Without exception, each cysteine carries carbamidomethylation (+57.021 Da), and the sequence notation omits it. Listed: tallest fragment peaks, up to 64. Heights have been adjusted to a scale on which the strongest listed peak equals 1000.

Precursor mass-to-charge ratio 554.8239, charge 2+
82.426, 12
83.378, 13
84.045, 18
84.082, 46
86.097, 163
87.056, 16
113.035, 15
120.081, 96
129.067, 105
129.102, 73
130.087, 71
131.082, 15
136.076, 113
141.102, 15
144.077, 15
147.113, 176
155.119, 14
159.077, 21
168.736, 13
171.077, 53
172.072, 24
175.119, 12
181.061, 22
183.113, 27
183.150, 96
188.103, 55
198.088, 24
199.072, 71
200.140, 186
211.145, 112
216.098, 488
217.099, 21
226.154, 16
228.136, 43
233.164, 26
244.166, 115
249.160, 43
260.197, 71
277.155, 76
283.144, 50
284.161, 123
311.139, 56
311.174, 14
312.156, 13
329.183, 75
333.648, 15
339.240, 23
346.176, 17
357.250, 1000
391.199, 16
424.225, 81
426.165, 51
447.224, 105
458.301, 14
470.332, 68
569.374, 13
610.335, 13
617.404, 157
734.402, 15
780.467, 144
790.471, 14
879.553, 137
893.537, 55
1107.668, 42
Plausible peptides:
  TNLYFIPLK, near certain
Modifications: none; Formula: C55H85N11O13; Calculated mass: 1107.6328 Da; Error: +0.4 ppm; Bonds covered: 7 of 8; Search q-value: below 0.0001; Neutral mass: 1107.633 Da
Annotated peaks: imm. K-NH3 at 84.082, imm. L/I at 86.097, imm. N at 87.056, imm. F at 120.081, y1-H2O at 129.102, y1-NH3 at 130.087, imm. Y at 136.076, y1 at 147.113, internal-IP-CO at 183.150, a2 at 188.103, b2-H2O at 198.088, b2-NH3 at 199.072, internal-NL-CO at 200.140, internal-IP at 211.145, b2 at 216.098, b2 13C at 217.099, internal-NL at 228.136, internal-LY-CO at 249.160, y2 at 260.197, internal-LY at 277.155, internal-YF-CO at 283.144, internal-YF at 311.139, b3-H2O at 311.174, b3-NH3 at 312.156, b3 at 329.183, y3-H2O at 339.240, y3 at 357.250, internal-NLY at 391.199, internal-LYF at 424.225, y4 at 470.332, y5 at 617.404, y6 at 780.467

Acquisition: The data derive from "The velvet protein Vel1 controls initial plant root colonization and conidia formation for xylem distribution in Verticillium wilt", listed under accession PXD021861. Sampled organism(s): Verticillium dahliae JR2. Experimental condition: strain: JR2; material: mycelium; medium: potato dextrose medium; time: 72 h growth; extract: GFP-Trap affinity pull-down. Protease used: trypsin. Note that the instrument was Q Exactive HF. The software merged each recognised isotope cluster into one peak at charge 1.